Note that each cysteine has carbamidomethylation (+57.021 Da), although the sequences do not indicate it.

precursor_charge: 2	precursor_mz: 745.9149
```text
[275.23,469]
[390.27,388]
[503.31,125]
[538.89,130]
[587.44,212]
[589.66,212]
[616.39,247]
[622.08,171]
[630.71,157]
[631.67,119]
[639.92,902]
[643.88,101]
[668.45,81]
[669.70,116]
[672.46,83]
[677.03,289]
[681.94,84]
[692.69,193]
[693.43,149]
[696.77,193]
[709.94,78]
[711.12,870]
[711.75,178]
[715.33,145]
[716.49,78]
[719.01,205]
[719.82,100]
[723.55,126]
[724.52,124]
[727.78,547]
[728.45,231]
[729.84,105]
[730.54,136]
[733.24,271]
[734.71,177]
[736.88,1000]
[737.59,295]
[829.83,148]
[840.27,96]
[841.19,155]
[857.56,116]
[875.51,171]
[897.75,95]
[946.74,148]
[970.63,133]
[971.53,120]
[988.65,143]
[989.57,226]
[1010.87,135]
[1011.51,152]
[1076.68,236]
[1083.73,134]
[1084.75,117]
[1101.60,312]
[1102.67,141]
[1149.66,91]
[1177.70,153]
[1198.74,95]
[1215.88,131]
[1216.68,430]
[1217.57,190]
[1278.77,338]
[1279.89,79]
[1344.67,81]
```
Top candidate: VLTTSCNVLLN[Deamidated]KK
Est. probability: 95%
Formula: C64H115N17O21S
Theoretical neutral mass: 1489.8174 Da
Precursor mass error: -1.5 ppm
Intensity explained: 45%
Precursor neutral mass: 1489.815 Da
Peak labels:
```text
[275.23,469] "y2"
[390.27,388] "y3"
[503.31,125] "y4"
[538.89,130] "y9^2"
[587.44,212] "unassigned"
[589.66,212] "unassigned"
[616.39,247] "y5"
[622.08,171] "unassigned"
[630.71,157] "unassigned"
[631.67,119] "unassigned"
[639.92,902] "y11^2"
[643.88,101] "unassigned"
[668.45,81] "unassigned"
[669.70,116] "unassigned"
[672.46,83] "unassigned"
[677.03,289] "unassigned"
[681.94,84] "unassigned"
[692.69,193] "unassigned"
[693.43,149] "unassigned"
[696.77,193] "unassigned"
[709.94,78] "unassigned"
[711.12,870] "unassigned"
[711.75,178] "unassigned"
[715.33,145] "unassigned"
[716.49,78] "unassigned"
[719.01,205] "unassigned"
[719.82,100] "unassigned"
[723.55,126] "unassigned"
[724.52,124] "unassigned"
[727.78,547] "unassigned"
[728.45,231] "unassigned"
[729.84,105] "unassigned"
[730.54,136] "unassigned"
[733.24,271] "unassigned"
[734.71,177] "unassigned"
[736.88,1000] "p-H2O^2"
[737.59,295] "unassigned"
[829.83,148] "unassigned"
[840.27,96] "unassigned"
[841.19,155] "unassigned"
[857.56,116] "unassigned"
[875.51,171] "b8"
[897.75,95] "unassigned"
[946.74,148] "unassigned"
[970.63,133] "b9-H2O"
[971.53,120] "unassigned"
[988.65,143] "b9"
[989.57,226] "y8"
[1010.87,135] "unassigned"
[1011.51,152] "unassigned"
[1076.68,236] "y9"
[1083.73,134] "unassigned"
[1084.75,117] "unassigned"
[1101.60,312] "b10"
[1102.67,141] "b10 isotope"
[1149.66,91] "unassigned"
[1177.70,153] "y10"
[1198.74,95] "b11-H2O"
[1215.88,131] "unassigned"
[1216.68,430] "b11"
[1217.57,190] "b11 isotope"
[1278.77,338] "y11"
[1279.89,79] "y11 isotope"
[1344.67,81] "b12"
```

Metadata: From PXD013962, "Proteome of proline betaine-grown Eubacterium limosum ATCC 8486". The sample analysed here came from Eubacterium limosum. The study asks which enzymes let the human gut acetogen Eubacterium limosum demethylate proline betaine to N-methyl proline. Cells grown on defined medium with proline betaine were profiled by proteomics, and the proteomes were compared with lactate-grown cells to find the proline betaine:tetrahydrofolate methyltransferase system. The sample: strain: ATCC 8486; material: cells; medium: defined medium with 50 mM proline betaine; treatment: growth substrate proline betaine. The peptides result from digestion with trypsin. What were the spectra measured on? Orbitrap Fusion. MS2 resolution: low (0.5 m/z tolerance).